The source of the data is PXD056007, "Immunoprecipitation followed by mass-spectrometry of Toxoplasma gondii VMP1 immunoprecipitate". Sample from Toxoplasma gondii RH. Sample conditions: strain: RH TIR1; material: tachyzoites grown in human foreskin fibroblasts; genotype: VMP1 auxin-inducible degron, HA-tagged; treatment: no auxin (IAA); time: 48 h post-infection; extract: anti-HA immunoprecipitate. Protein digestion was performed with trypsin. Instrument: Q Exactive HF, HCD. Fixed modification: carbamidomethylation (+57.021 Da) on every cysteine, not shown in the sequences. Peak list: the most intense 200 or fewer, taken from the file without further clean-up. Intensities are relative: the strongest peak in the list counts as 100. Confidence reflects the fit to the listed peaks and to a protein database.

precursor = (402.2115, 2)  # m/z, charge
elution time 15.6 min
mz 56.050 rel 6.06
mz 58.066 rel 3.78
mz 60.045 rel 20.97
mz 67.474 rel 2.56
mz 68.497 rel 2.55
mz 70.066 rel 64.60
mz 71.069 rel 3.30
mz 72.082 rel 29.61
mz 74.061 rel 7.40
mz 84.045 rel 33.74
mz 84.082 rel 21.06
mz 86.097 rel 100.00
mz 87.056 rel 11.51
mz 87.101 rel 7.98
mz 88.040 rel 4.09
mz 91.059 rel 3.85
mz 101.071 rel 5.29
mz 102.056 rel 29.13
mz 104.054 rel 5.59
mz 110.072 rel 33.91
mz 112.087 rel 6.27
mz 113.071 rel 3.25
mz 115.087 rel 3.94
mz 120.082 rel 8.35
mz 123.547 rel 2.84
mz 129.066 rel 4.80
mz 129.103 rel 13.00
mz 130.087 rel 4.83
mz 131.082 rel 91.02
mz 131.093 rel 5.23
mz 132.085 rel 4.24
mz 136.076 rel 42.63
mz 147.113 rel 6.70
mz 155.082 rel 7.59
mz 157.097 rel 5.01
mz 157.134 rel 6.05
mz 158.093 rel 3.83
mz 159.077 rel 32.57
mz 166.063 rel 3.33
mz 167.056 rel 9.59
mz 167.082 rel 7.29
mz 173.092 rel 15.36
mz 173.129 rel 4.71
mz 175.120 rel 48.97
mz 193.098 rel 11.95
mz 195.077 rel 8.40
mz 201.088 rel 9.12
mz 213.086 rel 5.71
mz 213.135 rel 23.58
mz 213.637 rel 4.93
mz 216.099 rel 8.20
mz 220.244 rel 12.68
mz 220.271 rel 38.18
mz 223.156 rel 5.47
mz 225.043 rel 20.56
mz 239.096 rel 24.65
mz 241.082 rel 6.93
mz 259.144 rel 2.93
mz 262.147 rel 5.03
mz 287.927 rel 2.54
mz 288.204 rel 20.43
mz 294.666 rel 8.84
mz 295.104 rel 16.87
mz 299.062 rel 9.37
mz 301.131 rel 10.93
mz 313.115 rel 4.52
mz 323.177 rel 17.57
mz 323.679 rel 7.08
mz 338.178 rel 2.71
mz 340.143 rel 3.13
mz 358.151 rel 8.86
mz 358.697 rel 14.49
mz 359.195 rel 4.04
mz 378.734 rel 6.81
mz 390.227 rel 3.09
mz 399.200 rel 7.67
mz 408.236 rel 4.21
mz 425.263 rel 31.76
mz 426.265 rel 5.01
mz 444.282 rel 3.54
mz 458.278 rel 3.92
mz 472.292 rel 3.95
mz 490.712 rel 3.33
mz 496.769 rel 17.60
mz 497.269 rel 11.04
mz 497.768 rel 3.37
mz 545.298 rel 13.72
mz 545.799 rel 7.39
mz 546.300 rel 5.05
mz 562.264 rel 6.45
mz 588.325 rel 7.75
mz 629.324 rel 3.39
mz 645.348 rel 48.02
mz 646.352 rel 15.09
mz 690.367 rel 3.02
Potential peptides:
* SAGYHLR | 99%
Modified residues: none; Molecular formula: C35H54N12O10; Calculated mass: 802.4086 Da; Error: -0.2 ppm; Share of listed intensity explained: 48%; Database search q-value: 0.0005; Precursor neutral mass: 802.408 Da
Assignments: 175.120 y1 | 288.204 y2 | 425.263 y3 | 588.325 y4 | 294.666 y4++ | 645.348 y5 | 323.177 y5++ | 358.697 y6++ | 159.077 b2 | 216.099 b3 | 158.093 y1-NH3 | 408.236 y3-NH3 | 60.045 a1 | 131.082 a2 | 101.071 internal AG-CO | 129.066 internal AG | 301.131 internal YH | 358.151 internal GYH | 86.097 immonium L/I | 110.072 immonium H | 112.087 immonium R-NH3 | 136.076 immonium Y | 87.101 immonium L/I M+1 | 132.085 a2 M+1 | 323.679 y5++ M+1 | 359.195 y6++ M+1 | 426.265 y3 M+1 | 646.352 y5 M+1